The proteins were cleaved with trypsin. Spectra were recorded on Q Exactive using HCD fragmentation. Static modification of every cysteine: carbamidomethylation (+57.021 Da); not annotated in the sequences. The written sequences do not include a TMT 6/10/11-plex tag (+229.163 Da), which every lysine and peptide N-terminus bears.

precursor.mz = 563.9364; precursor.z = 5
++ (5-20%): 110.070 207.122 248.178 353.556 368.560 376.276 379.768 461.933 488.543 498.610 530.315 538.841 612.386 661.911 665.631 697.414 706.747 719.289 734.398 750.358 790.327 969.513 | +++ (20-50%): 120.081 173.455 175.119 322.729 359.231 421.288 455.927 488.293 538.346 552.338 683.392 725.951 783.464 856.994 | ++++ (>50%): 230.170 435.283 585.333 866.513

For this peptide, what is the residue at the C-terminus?
Arginine (R).

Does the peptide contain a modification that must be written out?
No.

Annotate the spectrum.
110.070: imm(H); 120.081: imm(F); 175.119: y1; 230.170: intact tag; 322.729: b2^2; 368.560: b6^3; 435.283: b4^2; 455.927: b8^3; 498.610: b9^3; 552.338: b6^2; 585.333: y5; 612.386: y9^2; 661.911: y10^2; 683.392: b8^2; 706.747: b13^3; 725.951: y11^2; 783.464: y12^2; 856.994: y13^2; 866.513: y8

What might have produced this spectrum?
GKPQPHFDQVKPALPALER (99%)